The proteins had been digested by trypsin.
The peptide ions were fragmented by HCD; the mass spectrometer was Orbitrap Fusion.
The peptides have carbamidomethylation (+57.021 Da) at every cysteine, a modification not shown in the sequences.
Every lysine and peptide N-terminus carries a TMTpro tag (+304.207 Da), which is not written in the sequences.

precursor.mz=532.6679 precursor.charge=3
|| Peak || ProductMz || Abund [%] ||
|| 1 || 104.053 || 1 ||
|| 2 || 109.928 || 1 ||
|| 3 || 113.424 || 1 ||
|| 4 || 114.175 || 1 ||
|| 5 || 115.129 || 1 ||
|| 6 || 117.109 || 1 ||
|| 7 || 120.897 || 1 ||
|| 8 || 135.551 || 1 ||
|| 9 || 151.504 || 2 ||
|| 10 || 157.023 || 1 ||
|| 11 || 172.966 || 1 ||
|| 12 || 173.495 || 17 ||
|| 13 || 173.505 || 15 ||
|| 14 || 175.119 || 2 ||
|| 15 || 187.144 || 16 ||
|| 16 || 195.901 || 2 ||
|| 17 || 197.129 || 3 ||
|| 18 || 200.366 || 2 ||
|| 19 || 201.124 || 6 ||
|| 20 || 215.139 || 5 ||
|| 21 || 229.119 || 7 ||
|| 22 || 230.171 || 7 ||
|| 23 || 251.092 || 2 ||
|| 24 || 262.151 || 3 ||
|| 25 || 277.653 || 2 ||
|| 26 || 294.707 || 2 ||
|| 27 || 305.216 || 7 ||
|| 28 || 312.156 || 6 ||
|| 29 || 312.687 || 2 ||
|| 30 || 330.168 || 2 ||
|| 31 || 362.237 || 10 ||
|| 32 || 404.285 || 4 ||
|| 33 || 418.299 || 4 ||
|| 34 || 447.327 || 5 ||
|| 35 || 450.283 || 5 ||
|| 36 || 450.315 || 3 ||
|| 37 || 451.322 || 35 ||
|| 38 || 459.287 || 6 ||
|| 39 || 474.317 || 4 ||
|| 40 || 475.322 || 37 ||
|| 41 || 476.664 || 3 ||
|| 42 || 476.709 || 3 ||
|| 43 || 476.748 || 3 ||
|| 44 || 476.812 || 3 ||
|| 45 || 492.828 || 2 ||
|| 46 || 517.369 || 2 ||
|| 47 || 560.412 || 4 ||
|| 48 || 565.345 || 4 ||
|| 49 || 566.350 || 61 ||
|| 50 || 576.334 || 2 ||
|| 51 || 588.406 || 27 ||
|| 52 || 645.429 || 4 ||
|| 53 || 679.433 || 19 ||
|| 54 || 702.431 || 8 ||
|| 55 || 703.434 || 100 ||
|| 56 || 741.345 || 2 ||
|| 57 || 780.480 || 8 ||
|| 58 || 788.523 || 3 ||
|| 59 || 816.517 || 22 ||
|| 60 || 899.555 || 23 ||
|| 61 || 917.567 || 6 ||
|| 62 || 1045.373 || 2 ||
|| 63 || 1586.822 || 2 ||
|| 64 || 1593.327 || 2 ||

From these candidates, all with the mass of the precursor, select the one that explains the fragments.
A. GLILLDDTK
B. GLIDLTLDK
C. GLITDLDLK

B

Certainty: 99%
Peak labels:
y1	451.322
y2	566.350
y3	679.433
y4	780.480
b1	362.237
b2	475.322
b3	588.406
b4	703.434
b5	816.517
b6	917.567
b6-H2O	899.555
a2	447.327
a3	560.412
a5	788.523
internal-LT-CO	187.144
internal-LT-H2O	197.129
internal-ID-CO	201.124
internal-LT	215.139
internal-ID	229.119
internal-DLT-H2O	312.156
internal-DLT	330.168
intact tag	305.216